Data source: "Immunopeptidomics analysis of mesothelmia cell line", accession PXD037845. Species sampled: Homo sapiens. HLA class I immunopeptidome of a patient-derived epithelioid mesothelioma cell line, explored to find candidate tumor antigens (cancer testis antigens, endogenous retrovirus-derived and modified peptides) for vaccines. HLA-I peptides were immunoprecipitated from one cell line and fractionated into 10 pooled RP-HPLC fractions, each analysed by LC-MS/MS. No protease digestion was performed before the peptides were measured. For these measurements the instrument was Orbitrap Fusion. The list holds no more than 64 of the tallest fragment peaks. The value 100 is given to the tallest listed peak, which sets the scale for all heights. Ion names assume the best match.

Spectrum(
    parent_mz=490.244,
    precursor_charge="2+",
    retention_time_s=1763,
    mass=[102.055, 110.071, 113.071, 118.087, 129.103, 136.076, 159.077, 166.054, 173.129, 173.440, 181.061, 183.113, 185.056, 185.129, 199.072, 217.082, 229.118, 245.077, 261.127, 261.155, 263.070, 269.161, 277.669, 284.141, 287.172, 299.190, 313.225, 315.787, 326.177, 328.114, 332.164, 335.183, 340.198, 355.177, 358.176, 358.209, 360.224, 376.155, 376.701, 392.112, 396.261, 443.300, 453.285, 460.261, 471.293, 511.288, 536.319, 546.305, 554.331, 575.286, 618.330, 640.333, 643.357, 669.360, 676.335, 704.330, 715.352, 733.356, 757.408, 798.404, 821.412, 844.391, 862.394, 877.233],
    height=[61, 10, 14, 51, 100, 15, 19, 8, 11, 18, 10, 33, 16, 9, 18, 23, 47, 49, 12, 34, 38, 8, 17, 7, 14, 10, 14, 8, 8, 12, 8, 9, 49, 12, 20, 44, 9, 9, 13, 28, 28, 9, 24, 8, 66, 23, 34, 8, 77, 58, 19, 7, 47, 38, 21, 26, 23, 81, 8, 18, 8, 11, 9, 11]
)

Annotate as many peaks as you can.
118.087 -> y1, 821.412 -> y7, 159.077 -> b2, 287.172 -> b3, 358.209 -> b4, 471.293 -> b5, 618.330 -> b6, 733.356 -> b7, 862.394 -> b8, 229.118 -> y2-H2O, 757.408 -> y7-CH4SO, 269.161 -> b3-H2O, 340.198 -> b4-H2O, 453.285 -> b5-H2O, 554.331 -> b6-CH4SO, 669.360 -> b7-CH4SO, 715.352 -> b7-H2O, 358.176 -> b7-H2O++, 798.404 -> b8-CH4SO, 844.391 -> b8-H2O, 443.300 -> a5, 313.225 -> KAL internal, 332.164 -> ALM(+15.99) internal, 376.155 -> LM(+15.99)D internal, 392.112 -> M(+15.99)DE internal, 460.261 -> KALM(+15.99) internal, 102.055 -> imm. E

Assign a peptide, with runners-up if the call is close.
GTKALM(+15.99)DEV
How sure: near certain, 99%
Competing matches: none in contention

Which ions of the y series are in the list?
y1 and y7.